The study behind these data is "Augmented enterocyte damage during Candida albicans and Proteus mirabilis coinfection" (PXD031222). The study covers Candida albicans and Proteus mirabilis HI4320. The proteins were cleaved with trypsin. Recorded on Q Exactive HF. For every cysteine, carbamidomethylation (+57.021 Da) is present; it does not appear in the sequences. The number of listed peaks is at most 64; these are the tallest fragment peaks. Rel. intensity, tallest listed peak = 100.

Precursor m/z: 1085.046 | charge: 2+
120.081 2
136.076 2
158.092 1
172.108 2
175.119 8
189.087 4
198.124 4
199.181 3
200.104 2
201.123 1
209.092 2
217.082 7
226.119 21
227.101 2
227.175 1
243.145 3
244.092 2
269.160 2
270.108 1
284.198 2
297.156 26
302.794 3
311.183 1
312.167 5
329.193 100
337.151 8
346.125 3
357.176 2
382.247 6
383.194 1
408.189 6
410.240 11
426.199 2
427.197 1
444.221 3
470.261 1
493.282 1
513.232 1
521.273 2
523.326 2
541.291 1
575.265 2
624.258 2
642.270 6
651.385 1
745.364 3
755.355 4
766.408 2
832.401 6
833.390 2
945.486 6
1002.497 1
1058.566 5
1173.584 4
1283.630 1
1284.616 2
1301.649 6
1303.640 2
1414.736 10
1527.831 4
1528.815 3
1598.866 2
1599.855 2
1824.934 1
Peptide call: SEEPQAIIQDILSGLMDPGR
Assignment confidence: confident
Modified residues: none; Chemical formula: C92H153N25O33S; Calculated monoisotopic mass: 2168.0783 Da; Bonds covered: 15 of 19; Order taken from the database: S1-E2, P4-Q5, G14-L15, P18-G19
Annotation:
* 158.092 = y1-NH3
* 172.108 = internal QA-CO
* 175.119 = y1
* 189.087 = a2
* 198.124 = internal PQ-CO
* 199.181 = internal II-CO
* 200.104 = internal QA
* 201.123 = internal LS
* 209.092 = internal EP-H2O
* 217.082 = b2
* 226.119 = internal PQ
* 227.101 = internal EP
* 227.175 = internal II
* 244.092 = internal QD
* 270.108 = internal DPG
* 297.156 = internal PQA
* 311.183 = y3-H2O
* 312.167 = y3-NH3
* 329.193 = y3
* 346.125 = b3
* 357.176 = internal IQD
* 410.240 = internal PQAI
* 426.199 = internal EPQA
* 427.197 = y4-NH3
* 444.221 = y4
* 470.261 = internal IIQD
* 521.273 = y10-NH3(2+)
* 523.326 = internal PQAII
* 575.265 = y5
* 624.258 = b6-H2O
* 642.270 = b6
* 651.385 = internal PQAIIQ
* 745.364 = y7
* 755.355 = b7
* 832.401 = y8
* 945.486 = y9
* 1058.566 = y10
* 1173.584 = y11
* 1283.630 = y12-H2O
* 1284.616 = y12-NH3
* 1301.649 = y12
* 1414.736 = y13
* 1527.831 = y14
* 1598.866 = y15